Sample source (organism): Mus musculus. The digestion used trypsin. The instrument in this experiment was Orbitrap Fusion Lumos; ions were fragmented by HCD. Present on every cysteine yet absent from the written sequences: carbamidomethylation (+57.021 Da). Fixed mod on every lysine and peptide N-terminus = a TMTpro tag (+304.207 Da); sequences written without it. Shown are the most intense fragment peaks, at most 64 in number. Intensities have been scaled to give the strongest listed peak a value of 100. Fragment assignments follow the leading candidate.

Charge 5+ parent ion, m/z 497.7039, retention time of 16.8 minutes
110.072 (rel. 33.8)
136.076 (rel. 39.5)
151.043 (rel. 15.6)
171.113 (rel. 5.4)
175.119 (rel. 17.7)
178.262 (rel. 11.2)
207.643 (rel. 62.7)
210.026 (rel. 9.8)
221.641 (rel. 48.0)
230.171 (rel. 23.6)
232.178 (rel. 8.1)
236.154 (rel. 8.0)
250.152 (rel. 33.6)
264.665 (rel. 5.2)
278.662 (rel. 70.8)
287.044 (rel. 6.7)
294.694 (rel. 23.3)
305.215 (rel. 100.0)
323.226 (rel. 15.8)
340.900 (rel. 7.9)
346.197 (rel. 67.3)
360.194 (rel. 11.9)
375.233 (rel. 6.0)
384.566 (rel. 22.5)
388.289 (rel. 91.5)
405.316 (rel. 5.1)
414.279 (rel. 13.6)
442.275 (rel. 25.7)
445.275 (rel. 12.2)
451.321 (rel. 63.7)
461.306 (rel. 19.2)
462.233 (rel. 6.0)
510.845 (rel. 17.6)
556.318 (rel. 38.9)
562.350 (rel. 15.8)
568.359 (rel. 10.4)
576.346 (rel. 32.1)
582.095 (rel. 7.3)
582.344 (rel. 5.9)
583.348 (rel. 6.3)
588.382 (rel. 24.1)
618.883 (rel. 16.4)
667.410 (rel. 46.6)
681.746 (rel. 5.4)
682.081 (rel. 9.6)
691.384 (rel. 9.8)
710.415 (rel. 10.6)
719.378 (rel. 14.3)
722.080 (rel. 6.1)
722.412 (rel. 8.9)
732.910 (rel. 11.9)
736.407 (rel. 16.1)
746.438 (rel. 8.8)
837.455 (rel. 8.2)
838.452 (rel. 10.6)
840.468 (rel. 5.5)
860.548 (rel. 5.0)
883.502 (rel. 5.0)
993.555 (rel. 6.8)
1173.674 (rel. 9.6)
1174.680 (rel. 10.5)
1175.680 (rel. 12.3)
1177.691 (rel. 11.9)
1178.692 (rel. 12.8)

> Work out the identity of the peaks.
451.32 -> y_1; 588.38 -> y_2; 294.69 -> y_2²⁺; 510.85 -> y_3²⁺; 340.90 -> y_3³⁺; 568.36 -> y_4²⁺; 618.88 -> y_5²⁺; 667.41 -> y_6²⁺; 445.28 -> y_6³⁺; 681.75 -> y_10³⁺; 442.28 -> b_1; 221.64 -> b_1²⁺; 250.15 -> b_2²⁺; 556.32 -> b_3; 278.66 -> b_3²⁺; 719.38 -> b_4; 360.19 -> b_4²⁺; 576.35 -> b_5²⁺; 384.57 -> b_5³⁺; 732.91 -> b_8²⁺; 414.28 -> a_1; 691.38 -> a_4; 710.42 -> GGYK internal; 746.44 -> KPTD internal; 883.50 -> PTDKH internal; 110.07 -> immonium H; 136.08 -> immonium Y; 305.22 -> whole tag; 682.08 -> y_10³⁺ isotope

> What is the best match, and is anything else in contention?
HGGYKPTDKHK
Match confidence: confident

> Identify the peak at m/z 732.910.
m/z 732.910 corresponds to b_8²⁺, i.e. the first 8 residues (HGGYKPTD), charge 2+.